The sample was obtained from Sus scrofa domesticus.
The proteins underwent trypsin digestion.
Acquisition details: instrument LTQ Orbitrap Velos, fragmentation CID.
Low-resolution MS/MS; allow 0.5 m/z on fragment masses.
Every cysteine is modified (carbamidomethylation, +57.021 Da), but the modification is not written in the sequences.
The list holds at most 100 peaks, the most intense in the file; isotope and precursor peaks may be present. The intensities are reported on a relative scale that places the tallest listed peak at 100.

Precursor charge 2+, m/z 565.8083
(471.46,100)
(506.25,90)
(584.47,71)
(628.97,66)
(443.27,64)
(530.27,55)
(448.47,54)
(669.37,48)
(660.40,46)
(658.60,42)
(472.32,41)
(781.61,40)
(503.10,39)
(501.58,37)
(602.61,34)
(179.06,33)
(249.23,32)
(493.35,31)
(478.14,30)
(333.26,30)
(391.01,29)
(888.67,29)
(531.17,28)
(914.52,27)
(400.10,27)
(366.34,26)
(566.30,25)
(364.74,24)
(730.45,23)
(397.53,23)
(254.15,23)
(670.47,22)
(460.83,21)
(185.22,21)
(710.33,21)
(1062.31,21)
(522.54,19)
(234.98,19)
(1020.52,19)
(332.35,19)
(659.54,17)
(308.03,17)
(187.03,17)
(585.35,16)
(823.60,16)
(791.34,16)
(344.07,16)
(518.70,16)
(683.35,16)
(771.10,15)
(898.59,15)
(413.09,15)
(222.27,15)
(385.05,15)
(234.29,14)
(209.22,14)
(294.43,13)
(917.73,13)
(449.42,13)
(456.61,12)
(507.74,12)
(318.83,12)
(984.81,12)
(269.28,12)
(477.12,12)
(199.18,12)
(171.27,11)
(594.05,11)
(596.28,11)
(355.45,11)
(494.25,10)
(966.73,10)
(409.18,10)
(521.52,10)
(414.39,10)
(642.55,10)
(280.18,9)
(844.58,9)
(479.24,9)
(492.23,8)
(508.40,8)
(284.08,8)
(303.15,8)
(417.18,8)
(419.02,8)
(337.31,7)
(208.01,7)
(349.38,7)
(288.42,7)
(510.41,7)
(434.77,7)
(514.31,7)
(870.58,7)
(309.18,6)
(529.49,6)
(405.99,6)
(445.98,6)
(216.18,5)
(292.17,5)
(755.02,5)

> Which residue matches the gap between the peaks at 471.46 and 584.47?
Measured gap 113.01 versus residue mass 113.08: a match to leucine or isoleucine (L/I).

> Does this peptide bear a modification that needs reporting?
Yes. On the peptide: cyclisation to pyroglutamate on the N-terminus.

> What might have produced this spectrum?
1. [Gln->pyro-Glu]-QPVYIVDVSK | very strong

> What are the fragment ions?
209.22 b(2), 216.18 y(2)-H2O, 234.29 y(2), 280.18 a(3), 333.26 y(3), 448.47 y(4), 449.42 y(4)+i, 471.46 b(4), 472.32 b(4)+i, 510.41 y(9)(2+), 529.49 y(5)-H2O, 584.47 b(5), 585.35 b(5)+i, 642.55 y(6)-H2O, 660.40 y(6), 683.35 b(6), 823.60 y(7), 984.81 b(9)

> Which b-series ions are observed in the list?
b2, b4, b5, b6 and b9.

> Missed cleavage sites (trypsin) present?
Zero.

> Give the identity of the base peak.
The peak at m/z 471.46 is assigned to b(4), which represents the first 4 residues (QPVY), charge 1+.

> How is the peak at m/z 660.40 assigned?
That's y(6) at m/z 660.40, in other words the last 6 residues (IVDVSK), charge 1+.